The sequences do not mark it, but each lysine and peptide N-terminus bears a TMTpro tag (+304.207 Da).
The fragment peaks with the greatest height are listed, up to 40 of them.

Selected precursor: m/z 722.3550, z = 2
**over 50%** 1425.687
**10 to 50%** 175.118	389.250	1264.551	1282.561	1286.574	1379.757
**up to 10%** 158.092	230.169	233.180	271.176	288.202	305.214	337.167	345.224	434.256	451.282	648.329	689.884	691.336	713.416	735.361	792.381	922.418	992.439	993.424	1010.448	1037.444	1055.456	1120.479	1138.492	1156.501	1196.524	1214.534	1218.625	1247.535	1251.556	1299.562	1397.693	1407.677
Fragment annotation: 175.118 is y1 +R; 288.202 is y2 +L; 389.250 is y3 +T; 648.329 is y6 +GSD; 735.361 is y7 +S; 792.381 is y8 +G; 1010.448 is y9 +W(diox); 434.256 is b1 +E; 1055.456 is b7; 1156.501 is b8 +T; 158.092 is y1-NH3; 271.176 is y2-NH3; 992.439 is y9-H2O; 993.424 is y9-NH3; 691.336 is b3-H2O; 922.418 is b6-H2O; 1037.444 is b7-H2O; 1138.492 is b8-H2O; 305.214 is intact tag
Peptide: EW(diox)GSGSDTLR
Confidence: 90%
Modifications: dioxidation on W2; Precursor mass error: -0.5 ppm; Explained intensity: 35%; Bond coverage: 7 of 9; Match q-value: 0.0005; Species: Mus musculus; Order taken from the database: G5-D7

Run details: The biological material was derived from Mus musculus. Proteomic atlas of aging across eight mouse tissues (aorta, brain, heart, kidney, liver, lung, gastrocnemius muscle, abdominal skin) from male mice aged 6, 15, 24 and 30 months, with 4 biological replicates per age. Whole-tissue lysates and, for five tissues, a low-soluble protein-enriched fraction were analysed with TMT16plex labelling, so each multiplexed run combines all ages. Recorded for this sample: strain: C57BL/6J; genotype: wild type; mixed in run: ages 6, 15, 24 and 30 months. Digested with trypsin. The experiment used Orbitrap Fusion Lumos as its mass spectrometer.